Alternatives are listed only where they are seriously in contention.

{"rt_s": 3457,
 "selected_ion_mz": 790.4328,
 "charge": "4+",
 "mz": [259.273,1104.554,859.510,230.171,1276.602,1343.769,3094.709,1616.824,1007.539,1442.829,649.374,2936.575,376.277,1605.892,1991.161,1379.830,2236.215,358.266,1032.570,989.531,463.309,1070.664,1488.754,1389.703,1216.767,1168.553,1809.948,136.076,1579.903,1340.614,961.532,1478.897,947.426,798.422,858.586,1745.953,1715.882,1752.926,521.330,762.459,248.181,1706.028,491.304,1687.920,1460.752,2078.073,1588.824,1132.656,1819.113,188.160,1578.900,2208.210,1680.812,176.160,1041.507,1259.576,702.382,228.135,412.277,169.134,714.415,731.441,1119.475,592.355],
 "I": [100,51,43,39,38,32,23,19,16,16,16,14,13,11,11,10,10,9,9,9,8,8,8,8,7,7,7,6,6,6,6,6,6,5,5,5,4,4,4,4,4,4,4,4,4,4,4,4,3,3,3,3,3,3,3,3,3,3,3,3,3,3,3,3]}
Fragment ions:
| m/z | ion |
|---|---|
| 136.076 | immonium Y |
| 230.171 | whole tag |
| 358.266 | y1-H2O |
| 376.277 | y1 |
| 412.277 | b2-CH4SO |
| 463.309 | y2 |
| 592.355 | y3 |
| 649.374 | y4 |
| 731.441 | y9-NH3 2+ |
| 762.459 | y5 |
| 859.510 | y6 |
| 989.531 | b6-CH4SO |
| 1104.554 | b7-CH4SO |
| 1168.553 | b7 |
| 1216.767 | y7 |
| 1276.602 | b9-CH4SO |
| 1379.830 | y8 |
| 1478.897 | y9 |
| 1488.754 | b11-CH4SO |
| 1616.824 | b12-CH4SO |
| 1680.812 | b12 |
| 1706.028 | y11 |
| 1715.882 | b13-CH4SO |
| 1819.113 | y12 |
| 1991.161 | y14 |
| 2236.215 | b15-CH4SO |
Peptide: [TMT6plex]-M[Oxidation]VYREEN[Deamidated]GDIVQVYK[TMT6plex]PIGESK[TMT6plex], probability 0.95
PTMs: a TMT 6/10/11-plex tag on the N-terminus, oxidation on M1, deamidation on N7, a TMT 6/10/11-plex tag on K15 and a TMT 6/10/11-plex tag on K21 | Calculated monoisotopic mass: 3157.6938 Da | Organism: Bacillus subtilis | Observed mass: 3157.702 Da

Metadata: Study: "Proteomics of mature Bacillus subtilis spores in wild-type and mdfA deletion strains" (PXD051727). Sample origin: Bacillus subtilis PY79. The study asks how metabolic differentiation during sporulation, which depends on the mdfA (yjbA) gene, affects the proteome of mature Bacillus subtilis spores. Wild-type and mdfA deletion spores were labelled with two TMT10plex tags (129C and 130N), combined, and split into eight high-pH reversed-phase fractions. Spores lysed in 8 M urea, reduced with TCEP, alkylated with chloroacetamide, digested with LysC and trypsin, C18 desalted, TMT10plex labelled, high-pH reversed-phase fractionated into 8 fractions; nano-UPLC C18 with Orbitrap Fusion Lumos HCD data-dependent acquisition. Sample conditions: strain: PY79; material: mature spores; extract: high pH reversed-phase peptide fraction; fraction: 4. The proteins had been digested by trypsin.